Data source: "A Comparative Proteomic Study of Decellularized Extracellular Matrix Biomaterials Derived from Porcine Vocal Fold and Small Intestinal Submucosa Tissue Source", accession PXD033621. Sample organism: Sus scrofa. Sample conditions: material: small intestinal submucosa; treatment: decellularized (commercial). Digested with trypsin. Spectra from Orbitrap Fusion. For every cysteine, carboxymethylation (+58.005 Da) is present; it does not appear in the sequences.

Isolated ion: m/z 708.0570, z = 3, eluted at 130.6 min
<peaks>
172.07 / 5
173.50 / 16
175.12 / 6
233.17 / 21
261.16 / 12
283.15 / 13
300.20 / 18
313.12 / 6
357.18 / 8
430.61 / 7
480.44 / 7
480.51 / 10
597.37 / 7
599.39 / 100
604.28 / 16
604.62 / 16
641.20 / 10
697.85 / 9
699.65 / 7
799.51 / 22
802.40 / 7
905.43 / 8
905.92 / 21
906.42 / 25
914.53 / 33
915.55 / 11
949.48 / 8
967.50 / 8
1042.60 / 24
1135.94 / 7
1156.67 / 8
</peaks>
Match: LFVGSTQSFLQDSLPTLLR (confidence 90%)
PTMs: none
Chemical formula: C97H156N24O29
Calculated mass: 2121.1470 Da
Mass error: +1.0 ppm
Explained intensity: 56%
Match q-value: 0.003
Ions assigned: 175.12 [y1] | 233.17 [a2] | 261.16 [b2] | 300.20 [y5^2] | 357.18 [int LQD] | 599.39 [y5] | 799.51 [y7] | 802.40 [b8-H2O] | 914.53 [y8] | 949.48 [b9-H2O] | 967.50 [b9] | 1042.60 [y9]